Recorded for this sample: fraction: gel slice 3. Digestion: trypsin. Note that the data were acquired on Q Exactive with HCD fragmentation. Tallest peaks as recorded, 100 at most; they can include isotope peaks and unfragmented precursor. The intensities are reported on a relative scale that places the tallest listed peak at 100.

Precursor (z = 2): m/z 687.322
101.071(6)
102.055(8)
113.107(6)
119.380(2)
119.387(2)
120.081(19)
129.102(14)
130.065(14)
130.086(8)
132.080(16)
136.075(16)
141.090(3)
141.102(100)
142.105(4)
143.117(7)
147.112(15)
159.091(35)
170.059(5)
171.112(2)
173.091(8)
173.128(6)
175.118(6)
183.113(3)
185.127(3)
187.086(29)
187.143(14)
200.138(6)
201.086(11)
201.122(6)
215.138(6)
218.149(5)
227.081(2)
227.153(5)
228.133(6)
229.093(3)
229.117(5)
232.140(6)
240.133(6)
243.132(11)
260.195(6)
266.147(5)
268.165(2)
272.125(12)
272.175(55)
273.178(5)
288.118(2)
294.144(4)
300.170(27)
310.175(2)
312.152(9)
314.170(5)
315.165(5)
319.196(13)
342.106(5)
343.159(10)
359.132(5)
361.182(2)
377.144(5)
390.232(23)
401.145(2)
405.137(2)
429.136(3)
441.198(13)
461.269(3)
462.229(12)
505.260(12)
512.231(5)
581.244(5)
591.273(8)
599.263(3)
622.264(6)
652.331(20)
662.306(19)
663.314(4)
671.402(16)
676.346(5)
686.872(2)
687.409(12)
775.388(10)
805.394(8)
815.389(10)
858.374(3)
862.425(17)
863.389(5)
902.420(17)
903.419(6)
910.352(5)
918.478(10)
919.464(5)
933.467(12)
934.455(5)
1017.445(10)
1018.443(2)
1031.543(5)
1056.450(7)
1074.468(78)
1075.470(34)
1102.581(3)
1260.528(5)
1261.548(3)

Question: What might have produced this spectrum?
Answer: LWGDSYFDATAK
How sure: 0.99

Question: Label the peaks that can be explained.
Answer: 147.112 [y1], 218.149 [y2], 319.196 [y3], 390.232 [y4], 505.260 [y5], 652.331 [y6], 815.389 [y7], 902.420 [y8], 1017.445 [y9], 1074.468 [y10], 300.170 [b2], 129.102 [y1-H2O], 130.086 [y1-NH3], 200.138 [y2-H2O], 201.122 [y2-NH3], 1056.450 [y10-H2O], 622.264 [y11-NH3++], 272.175 [a2], 288.118 [internal DAT], 359.132 [internal WGD], 120.081 [immonium F], 136.075 [immonium Y], 159.091 [immonium W], 273.178 [a2 isotope], 903.419 [y8 isotope], 1018.443 [y9 isotope], 1075.470 [y10 isotope]

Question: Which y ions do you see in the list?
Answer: y1, y2, y3, y4, y5, y6, y7, y8, y9 and y10.